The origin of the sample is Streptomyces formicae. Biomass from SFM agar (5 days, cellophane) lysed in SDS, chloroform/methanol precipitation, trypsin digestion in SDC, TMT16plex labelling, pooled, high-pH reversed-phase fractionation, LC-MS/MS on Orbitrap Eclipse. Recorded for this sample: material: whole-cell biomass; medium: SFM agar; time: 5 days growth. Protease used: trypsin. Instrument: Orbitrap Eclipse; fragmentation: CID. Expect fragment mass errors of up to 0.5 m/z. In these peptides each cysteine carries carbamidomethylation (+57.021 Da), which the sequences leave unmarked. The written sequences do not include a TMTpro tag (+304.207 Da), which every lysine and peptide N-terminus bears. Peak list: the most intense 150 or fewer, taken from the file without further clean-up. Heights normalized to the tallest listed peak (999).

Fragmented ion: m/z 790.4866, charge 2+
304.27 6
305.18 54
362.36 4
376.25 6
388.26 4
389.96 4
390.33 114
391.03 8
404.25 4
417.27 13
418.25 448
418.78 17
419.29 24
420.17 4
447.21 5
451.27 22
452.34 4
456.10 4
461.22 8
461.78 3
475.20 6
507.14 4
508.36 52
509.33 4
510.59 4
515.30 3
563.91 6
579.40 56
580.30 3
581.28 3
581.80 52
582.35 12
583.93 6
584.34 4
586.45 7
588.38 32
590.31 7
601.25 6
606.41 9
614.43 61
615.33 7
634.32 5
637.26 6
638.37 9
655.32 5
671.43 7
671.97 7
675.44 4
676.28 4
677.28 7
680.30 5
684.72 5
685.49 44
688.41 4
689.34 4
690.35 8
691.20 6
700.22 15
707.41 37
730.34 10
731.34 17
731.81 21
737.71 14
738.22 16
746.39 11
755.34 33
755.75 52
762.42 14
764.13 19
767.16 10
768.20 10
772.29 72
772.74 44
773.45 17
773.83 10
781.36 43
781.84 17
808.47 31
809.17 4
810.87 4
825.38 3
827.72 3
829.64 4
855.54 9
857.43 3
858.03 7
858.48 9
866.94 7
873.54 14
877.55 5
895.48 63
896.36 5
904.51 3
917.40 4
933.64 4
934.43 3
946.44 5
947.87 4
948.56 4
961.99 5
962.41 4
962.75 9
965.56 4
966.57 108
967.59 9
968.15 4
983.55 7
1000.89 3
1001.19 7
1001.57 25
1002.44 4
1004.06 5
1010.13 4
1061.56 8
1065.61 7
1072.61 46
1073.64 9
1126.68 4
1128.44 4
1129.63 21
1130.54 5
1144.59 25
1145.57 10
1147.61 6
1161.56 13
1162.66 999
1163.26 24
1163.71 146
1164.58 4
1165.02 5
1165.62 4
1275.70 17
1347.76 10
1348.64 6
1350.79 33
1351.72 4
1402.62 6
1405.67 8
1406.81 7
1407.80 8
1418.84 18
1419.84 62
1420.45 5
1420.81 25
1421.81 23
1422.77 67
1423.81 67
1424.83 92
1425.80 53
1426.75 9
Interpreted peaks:
m/z 390.33: a1
m/z 418.25: b1
m/z 451.27: y1
m/z 452.34: y1 M+1
m/z 508.36: y2
m/z 509.33: y2 M+1
m/z 579.40: y3
m/z 580.30: y3 M+1
m/z 581.80: y9++
m/z 614.43: b3
m/z 615.33: b3 M+1
m/z 685.49: b4
m/z 707.41: y4
m/z 808.47: y5
m/z 895.48: y6
m/z 896.36: y6 M+1
m/z 966.57: y7
m/z 967.59: y7 M+1
m/z 1001.57: b7
m/z 1002.44: b7 M+1
m/z 1072.61: b8
m/z 1073.64: b8 M+1
m/z 1129.63: b9
m/z 1130.54: b9 M+1
m/z 1144.59: y9-H2O
m/z 1145.57: y9-H2O M+1
m/z 1162.66: y9
What it could be:
#1 IPVASTQAGK (confidence 99%)
PTMs: only the fixed ones; Elemental formula: C58[13C]14H124N14[15N]4O20; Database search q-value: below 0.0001